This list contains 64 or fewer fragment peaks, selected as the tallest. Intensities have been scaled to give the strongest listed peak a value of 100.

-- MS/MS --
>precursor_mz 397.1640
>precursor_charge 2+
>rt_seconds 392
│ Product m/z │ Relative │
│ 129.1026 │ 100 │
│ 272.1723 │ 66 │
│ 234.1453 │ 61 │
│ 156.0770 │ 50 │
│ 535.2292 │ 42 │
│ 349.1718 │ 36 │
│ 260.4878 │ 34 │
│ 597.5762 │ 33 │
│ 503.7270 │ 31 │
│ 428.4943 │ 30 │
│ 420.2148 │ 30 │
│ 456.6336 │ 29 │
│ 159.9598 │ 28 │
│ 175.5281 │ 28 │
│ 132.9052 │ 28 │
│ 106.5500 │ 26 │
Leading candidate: EEDADSK - 99%
Mods: none; Chemical formula: C30H48N8O17; Mass error: -0.4 ppm; Share of listed intensity explained: 41%; Cleavages seen: 4 of 6; Source protein: Chaperone protein ClpB (clpB, B2UQD4); Protein positions: 431-437; Taxon: Akkermansia muciniphila; Neutral mass: 792.313 Da
Assignments:
y1-H2O: 129.10
y2: 234.15
y3: 349.17
y4: 420.21
y5: 535.23

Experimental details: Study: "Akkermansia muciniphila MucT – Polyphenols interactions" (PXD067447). The sample under study is from Akkermansia muciniphila ATCC BAA-835. Conditions of this sample: strain: MucT (ATCC BAA-835); material: cells; medium: basal medium; treatment: vehicle control; time: 21 h. Digestion protease: trypsin. Which instrument and fragmentation? Orbitrap Exploris 480 and HCD.